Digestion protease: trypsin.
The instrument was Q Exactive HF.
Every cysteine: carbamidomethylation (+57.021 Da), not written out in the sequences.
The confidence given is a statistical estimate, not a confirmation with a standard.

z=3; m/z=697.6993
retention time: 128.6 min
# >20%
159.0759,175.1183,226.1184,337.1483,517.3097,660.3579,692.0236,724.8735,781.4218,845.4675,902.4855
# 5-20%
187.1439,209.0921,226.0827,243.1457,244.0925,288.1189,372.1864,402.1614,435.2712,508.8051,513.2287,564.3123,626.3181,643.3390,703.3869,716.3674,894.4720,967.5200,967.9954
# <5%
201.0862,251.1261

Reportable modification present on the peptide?
Nope.

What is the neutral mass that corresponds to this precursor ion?
2090.076 Da, the result of (m/z minus 1.00728) times 3.

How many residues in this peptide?
It has 18 residues.

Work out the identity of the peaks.
159.0759 b2, 175.1183 y1, 201.0862 internal-AE, 226.0827 internal-EN-H2O, 243.1457 internal-NK, 244.0925 internal-EN, 288.1189 b3, 372.1864 internal-ENK, 402.1614 b4, 435.2712 y3, 513.2287 b5-NH3, 517.3097 y8++, 564.3123 y4, 626.3181 b6-NH3, 643.3390 b6, 660.3579 y11++, 692.0236 parent-NH3+++, 703.3869 y5-NH3, 716.3674 y12-NH3++, 724.8735 y12++, 781.4218 y13++, 845.4675 y14++, 902.4855 y15++

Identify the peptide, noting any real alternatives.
{"SAENKLENGDITVREFIR": "near certain"}